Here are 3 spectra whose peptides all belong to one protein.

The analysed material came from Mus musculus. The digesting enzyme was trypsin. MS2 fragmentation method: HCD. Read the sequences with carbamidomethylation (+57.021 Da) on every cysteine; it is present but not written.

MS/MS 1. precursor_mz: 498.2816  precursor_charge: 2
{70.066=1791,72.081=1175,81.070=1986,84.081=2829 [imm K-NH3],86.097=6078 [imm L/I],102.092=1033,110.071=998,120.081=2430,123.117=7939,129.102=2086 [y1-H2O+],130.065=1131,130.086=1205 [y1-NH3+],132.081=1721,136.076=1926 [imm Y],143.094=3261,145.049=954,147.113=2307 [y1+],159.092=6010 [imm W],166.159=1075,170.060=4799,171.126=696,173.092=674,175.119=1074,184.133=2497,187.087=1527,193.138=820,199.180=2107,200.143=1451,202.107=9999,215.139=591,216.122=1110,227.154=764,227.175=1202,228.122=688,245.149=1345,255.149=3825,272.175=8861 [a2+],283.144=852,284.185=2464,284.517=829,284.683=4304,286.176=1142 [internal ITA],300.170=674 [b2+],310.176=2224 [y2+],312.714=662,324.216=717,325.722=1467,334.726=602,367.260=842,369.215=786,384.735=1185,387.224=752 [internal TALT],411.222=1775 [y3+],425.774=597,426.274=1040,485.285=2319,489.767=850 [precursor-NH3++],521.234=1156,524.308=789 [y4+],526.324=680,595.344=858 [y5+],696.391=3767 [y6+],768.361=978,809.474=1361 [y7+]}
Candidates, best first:
* WITALTYK | 99%

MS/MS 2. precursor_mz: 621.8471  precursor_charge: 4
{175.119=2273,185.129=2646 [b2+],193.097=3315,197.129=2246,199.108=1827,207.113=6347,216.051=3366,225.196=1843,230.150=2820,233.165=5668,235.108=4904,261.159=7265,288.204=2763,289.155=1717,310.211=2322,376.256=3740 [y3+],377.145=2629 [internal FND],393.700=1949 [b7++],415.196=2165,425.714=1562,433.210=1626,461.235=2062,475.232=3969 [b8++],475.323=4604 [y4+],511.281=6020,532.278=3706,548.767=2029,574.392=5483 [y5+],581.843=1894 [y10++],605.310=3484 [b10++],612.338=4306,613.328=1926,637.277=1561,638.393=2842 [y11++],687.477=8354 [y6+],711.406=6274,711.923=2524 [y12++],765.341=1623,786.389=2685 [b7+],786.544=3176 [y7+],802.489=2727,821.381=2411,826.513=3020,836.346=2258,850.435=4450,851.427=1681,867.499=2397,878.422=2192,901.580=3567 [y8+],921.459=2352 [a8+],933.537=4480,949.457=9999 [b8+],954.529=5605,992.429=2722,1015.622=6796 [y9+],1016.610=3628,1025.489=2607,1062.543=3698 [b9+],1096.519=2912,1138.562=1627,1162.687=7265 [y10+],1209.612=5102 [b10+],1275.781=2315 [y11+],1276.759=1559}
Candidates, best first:
* IASRPTCYLFLFNDVLVVTKK | 99%

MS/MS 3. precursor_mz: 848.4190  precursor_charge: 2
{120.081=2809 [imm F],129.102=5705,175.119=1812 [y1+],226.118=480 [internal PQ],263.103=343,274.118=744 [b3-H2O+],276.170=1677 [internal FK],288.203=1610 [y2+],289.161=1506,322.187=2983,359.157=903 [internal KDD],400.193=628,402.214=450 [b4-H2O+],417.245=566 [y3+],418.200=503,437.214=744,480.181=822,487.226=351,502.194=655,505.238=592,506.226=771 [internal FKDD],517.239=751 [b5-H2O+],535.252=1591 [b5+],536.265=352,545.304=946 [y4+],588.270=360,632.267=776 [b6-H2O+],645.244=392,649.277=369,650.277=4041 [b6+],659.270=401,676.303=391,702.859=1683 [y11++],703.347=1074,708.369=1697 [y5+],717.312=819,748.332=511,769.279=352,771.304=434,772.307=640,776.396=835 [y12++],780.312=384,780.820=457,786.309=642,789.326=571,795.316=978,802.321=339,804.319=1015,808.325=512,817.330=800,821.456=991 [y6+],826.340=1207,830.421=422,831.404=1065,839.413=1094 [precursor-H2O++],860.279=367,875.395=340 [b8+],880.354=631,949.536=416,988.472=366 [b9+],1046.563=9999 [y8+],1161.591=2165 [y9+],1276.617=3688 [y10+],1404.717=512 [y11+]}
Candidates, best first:
* GSFKDDPQLYQEIR | 99%

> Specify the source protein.
Rho guanine nucleotide exchange factor 16 (Arhgef16, Q3U5C8).

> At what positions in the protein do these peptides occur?
GSFKDDPQLYQEIR (211-224), IASRPTCYLFLFNDVLVVTKK (524-544), WITALTYK (615-622).

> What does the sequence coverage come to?
They cover 43 of 713 residues (6%).